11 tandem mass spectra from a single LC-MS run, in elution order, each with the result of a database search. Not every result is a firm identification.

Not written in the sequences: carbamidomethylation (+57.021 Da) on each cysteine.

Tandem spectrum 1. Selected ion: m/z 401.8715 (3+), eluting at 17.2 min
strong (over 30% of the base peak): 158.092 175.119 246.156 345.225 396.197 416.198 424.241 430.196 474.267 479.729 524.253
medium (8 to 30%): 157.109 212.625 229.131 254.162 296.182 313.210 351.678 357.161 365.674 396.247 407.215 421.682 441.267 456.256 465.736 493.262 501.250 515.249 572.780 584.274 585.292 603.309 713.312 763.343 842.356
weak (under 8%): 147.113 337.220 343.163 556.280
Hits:
1) RRQCEEVAR - 99%
Molecular formula: C46H82N20O16S
Theoretical neutral mass: 1202.5938 Da
Matched intensity: 77%
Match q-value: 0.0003
Source protein: Galactokinase 1 (GALK1, F7DHW2)
Matched peaks: b2++ 157.109, y1-NH3+ 158.092, y1+ 175.119, b3-NH3++ 212.625, y2-NH3+ 229.131, y2+ 246.156, b2-NH3+ 296.182, b2+ 313.210, y3+ 345.225, b5-NH3++ 357.161, b5++ 365.674, parent-NH3+++ 396.197, b6-NH3++ 421.682, b3-NH3+ 424.241, b6++ 430.196, b3+ 441.267, y4-H2O+ 456.256, y4+ 474.267, b7++ 479.729, b8++ 515.249, y8++ 524.253, b4-NH3+ 584.274, y5+ 603.309, b5-NH3+ 713.312, y6+ 763.343, b6-NH3+ 842.356

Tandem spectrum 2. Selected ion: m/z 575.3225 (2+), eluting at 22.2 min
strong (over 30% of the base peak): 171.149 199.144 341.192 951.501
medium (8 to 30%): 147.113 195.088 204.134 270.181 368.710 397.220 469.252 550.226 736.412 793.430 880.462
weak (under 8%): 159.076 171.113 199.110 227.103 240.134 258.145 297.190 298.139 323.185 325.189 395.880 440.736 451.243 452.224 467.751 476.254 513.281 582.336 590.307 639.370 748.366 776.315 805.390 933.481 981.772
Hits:
1) VVASGPGLQHGK - 99%
Molecular formula: C50H84N16O15
Theoretical neutral mass: 1148.6302 Da
Matched intensity: 87%
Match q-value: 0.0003
Source protein: Filamin B (FLNB, A0A5F5PVA4)
Matched peaks: y1+ 147.113, AS internal 159.076, VA internal 171.113, a2+ 171.149, HG internal 195.088, b2+ 199.144, y2+ 204.134, VAS-H2O internal 240.134, VAS internal 258.145, b3+ 270.181, y3-H2O+ 323.185, GPGL internal 325.189, y3+ 341.192, y7++ 368.710, y8++ 397.220, y9++ 440.736, y4-H2O+ 451.243, y4-NH3+ 452.224, y4+ 469.252, y10++ 476.254, y5+ 582.336, PGLQHG internal 590.307, y7+ 736.412, y8+ 793.430, y9+ 880.462, y10-H2O+ 933.481, y10+ 951.501

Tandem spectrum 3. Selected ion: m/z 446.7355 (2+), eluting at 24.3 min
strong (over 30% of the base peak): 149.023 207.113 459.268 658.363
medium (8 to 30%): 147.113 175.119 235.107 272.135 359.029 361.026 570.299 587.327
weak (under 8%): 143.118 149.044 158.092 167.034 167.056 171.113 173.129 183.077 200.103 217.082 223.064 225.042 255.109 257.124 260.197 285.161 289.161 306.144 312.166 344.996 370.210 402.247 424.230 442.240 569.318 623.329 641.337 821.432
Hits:
1) AYAQGINR - 99%
Molecular formula: C38H61N13O12
Theoretical neutral mass: 891.4563 Da
Matched intensity: 61%
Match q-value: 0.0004
Source protein: Citrate synthase (CS, F6XMS1)
Matched peaks: GI-CO internal 143.118, y1-NH3+ 158.092, GI internal 171.113, y1+ 175.119, AQ internal 200.103, a2+ 207.113, b2+ 235.107, AQG internal 257.124, y2-NH3+ 272.135, y2+ 289.161, b3+ 306.144, AQGI internal 370.210, y3+ 402.247, y4-NH3+ 442.240, y4+ 459.268, y5-NH3+ 570.299, y5+ 587.327, y6-NH3+ 641.337, y6+ 658.363, y7+ 821.432

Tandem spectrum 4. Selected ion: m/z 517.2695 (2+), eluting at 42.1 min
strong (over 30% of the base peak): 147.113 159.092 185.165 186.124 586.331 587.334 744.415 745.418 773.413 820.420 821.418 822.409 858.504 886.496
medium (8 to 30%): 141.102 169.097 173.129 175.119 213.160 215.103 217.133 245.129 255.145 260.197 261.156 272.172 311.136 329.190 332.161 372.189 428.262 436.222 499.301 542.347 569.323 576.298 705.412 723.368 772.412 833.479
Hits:
1) NVPFSVENK - 99%
Molecular formula: C46H72N12O15
Theoretical neutral mass: 1032.5240 Da
Matched intensity: 22%
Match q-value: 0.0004
Source protein: Cytochrome c oxidase subunit 7C, mitochondrial (A0A3Q2I0G5)
Matched peaks: y1+ 147.113, a2+ 186.124, y2+ 261.156, PFS internal 332.161, y3-H2O+ 372.189, y5+ 576.298, y6+ 723.368, y7+ 820.420

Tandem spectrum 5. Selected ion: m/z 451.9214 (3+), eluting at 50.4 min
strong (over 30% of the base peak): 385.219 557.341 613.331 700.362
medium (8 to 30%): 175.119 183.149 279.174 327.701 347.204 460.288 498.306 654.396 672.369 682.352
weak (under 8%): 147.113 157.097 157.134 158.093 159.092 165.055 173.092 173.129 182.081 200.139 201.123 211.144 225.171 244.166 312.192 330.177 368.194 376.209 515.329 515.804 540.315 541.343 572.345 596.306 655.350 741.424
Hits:
1) RLDIDSPPITAR - 99%
Molecular formula: C58H100N18O19
Theoretical neutral mass: 1352.7412 Da
Matched intensity: 84%
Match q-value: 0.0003
Matched peaks: y1-NH3+ 158.093, TA internal 173.092, y1+ 175.119, PI-CO internal 183.149, PI internal 211.144, y5++ 279.174, PIT internal 312.192, y6++ 327.701, y3-NH3+ 330.177, y3+ 347.204, b3-NH3+ 368.194, b3+ 385.219, y4+ 460.288, b4+ 498.306, y5-NH3+ 540.315, y5+ 557.341, b5-NH3+ 596.306, b5+ 613.331, y6+ 654.396, a6+ 672.369, b6-H2O+ 682.352, b6+ 700.362, y7+ 741.424

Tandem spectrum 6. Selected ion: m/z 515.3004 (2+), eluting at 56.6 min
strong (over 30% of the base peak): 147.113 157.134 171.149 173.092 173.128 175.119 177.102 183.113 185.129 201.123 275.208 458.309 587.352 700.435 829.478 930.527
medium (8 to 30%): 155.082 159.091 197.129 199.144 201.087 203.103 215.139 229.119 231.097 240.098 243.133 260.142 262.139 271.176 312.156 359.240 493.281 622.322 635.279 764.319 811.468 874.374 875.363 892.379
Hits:
1) VTELEVALR - 99%
Molecular formula: C45H80N12O15
Theoretical neutral mass: 1028.5866 Da
Matched intensity: 63%
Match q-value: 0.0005
Source protein: Keratin, type II cytoskeletal 8 (KRT8, A0A5F5PVN6)
Matched peaks: AL-CO internal 157.134, a2+ 173.128, y1+ 175.119, b2-H2O+ 183.113, AL internal 185.129, b2+ 201.123, TE-CO internal 203.103, EL-CO internal 215.139, EV internal 229.119, TE internal 231.097, EL internal 243.133, y2-NH3+ 271.176, b3-H2O+ 312.156, y3+ 359.240, y4+ 458.309, y5+ 587.352, y6+ 700.435, y7-H2O+ 811.468, y7+ 829.478, y8+ 930.527

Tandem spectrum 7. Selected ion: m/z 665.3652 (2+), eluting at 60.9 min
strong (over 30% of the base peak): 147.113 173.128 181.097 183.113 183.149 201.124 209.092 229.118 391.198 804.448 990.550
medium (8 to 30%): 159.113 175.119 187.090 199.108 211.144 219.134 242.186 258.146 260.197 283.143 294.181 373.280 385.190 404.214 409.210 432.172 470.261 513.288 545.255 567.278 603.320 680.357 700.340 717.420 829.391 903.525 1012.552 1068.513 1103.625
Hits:
1) EPISVSSEQLLK - 99%
Molecular formula: C58H100N14O21
Theoretical neutral mass: 1328.7187 Da
Matched intensity: 41%
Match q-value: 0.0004
Source protein: Carbonic anhydrase (CA2, F6YS25)
Matched peaks: y1+ 147.113, a2+ 199.108, b2-H2O+ 209.092, y2-H2O+ 242.186, y2+ 260.197, y3+ 373.280, b4-H2O+ 409.210, SSEQ internal 432.172, b7+ 700.340, y6+ 717.420, y7+ 804.448, b8+ 829.391, y8+ 903.525, y9+ 990.550, y10+ 1103.625

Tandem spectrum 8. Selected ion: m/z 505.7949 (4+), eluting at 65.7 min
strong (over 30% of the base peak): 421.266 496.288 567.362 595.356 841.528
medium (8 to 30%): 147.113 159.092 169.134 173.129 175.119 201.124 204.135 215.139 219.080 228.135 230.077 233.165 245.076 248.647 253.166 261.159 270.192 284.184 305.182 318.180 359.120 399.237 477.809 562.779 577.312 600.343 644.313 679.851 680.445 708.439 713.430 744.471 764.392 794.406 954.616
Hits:
1) LREPVLNDELPGRIITGK - 99%
Molecular formula: C89H154N26O27
Theoretical neutral mass: 2019.1477 Da
Matched intensity: 74%
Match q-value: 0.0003
Source protein: Dimethylaniline monooxygenase [N-oxide-forming] (FMO1, A0A3Q2H2F7)
Matched peaks: y1+ 147.113, y4-NH3++ 201.124, y2+ 204.135, IT internal 215.139, LN internal 228.135, ND internal 230.077, DE internal 245.076, b4++ 248.647, b2-NH3+ 253.166, b2+ 270.192, y3+ 305.182, NDE internal 359.120, b3+ 399.237, y8++ 421.266, y9++ 477.809, b4+ 496.288, a5+ 567.362, b5+ 595.356, a6+ 680.445, b6+ 708.439, y7+ 744.471, y8+ 841.528, y9+ 954.616

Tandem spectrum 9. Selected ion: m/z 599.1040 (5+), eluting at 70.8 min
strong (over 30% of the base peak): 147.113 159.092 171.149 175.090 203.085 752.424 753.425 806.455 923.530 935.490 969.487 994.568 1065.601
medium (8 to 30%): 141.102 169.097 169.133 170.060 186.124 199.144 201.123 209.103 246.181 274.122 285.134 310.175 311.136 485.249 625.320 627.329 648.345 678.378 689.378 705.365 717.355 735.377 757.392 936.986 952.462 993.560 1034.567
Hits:
1) [+42.0106]-ACGNAHIGKPAPDFHATAVVEGAFREVK - 60%
2) anything else - 40%
Matched peaks: y1+ 147.113, y2+ 246.181, y7+ 806.455, y8+ 935.490, y17++ 936.986, y9+ 1034.567

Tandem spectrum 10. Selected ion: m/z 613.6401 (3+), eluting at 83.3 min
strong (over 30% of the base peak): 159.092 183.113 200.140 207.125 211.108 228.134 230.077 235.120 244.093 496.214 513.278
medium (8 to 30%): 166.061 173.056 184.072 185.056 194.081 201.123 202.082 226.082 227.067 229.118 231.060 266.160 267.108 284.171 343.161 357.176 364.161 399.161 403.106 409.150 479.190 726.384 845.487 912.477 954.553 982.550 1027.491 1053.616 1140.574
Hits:
1) NDIENILDWNVTQHK - 99%
Molecular formula: C80H123N23O27
Theoretical neutral mass: 1837.8959 Da
Matched intensity: 27%
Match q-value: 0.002
Source protein: Cytoplasmic aconitate hydratase (ACO1, A0A9L0STE1)
Matched peaks: imm(W) 159.092, a2+ 202.082, b2+ 230.077, y2-H2O+ 266.160, y2+ 284.171, b3+ 343.161, IEN internal 357.176, y4+ 513.278, y6+ 726.384, y7+ 912.477, y8+ 1027.491, y9+ 1140.574

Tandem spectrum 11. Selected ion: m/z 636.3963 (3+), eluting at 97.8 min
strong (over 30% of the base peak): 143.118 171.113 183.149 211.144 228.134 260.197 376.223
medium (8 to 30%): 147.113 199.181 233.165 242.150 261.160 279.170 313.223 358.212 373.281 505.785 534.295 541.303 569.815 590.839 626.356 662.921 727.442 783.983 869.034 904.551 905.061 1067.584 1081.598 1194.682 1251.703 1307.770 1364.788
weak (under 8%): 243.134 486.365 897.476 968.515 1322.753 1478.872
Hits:
1) VAGILEVGREVNLALLLK - 99%
Molecular formula: C87H155N23O24
Theoretical neutral mass: 1906.1615 Da
Matched intensity: 37%
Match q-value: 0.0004
Source protein: protein-glutamine gamma-glutamyltransferase (TGM3, F6YMM5)
Matched peaks: a2+ 143.118, y1+ 147.113, b2+ 171.113, b3+ 228.134, AGI internal 242.150, y2+ 260.197, y3+ 373.281, y4+ 486.365, y12++ 662.921, y13++ 727.442, y14++ 783.983, y16++ 869.034, y17++ 904.551

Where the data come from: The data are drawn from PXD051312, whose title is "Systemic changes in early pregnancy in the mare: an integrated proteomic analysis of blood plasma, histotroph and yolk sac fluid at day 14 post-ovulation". Sample species: Equus caballus. The study examines systemic proteome changes in early equine pregnancy by comparing blood plasma from pregnant and non-pregnant Thoroughbred mares at day 14 after ovulation. Plasma results were aligned with proteomes of uterine fluid (histotroph) and conceptus yolk sac fluid from 14-day pregnant mares. Enzyme: trypsin. How were the ions fragmented? By HCD.